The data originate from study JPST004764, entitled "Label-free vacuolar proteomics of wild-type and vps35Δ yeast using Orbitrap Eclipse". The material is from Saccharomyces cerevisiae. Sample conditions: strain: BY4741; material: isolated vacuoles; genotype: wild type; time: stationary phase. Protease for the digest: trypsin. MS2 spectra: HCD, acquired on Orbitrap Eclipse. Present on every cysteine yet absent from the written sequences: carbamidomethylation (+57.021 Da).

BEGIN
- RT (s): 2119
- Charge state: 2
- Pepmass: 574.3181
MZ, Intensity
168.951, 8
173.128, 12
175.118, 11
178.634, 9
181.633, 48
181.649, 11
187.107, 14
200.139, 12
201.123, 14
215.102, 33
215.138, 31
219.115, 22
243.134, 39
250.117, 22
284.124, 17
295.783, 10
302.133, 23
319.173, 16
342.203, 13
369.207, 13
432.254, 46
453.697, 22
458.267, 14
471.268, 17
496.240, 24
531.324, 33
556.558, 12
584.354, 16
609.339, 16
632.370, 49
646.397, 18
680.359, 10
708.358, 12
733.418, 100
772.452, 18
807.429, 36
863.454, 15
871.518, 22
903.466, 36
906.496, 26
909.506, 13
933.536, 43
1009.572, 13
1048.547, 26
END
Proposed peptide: VDSLTTVISGR, probability 99%
Molecular formula: C48H86N14O18; Order not fixed by the main ion series: V1-D2, S9-G10
Fragment ions: 173.128 is int(SL-CO) | 175.118 is y1 | 187.107 is a2 | 201.123 is int(SL) | 215.102 is b2 | 215.138 is int(LT) | 284.124 is b3-H2O | 302.133 is b3 | 319.173 is y3 | 432.254 is y4 | 458.267 is y9-H2O^2 | 531.324 is y5 | 632.370 is y6 | 733.418 is y7 | 933.536 is y9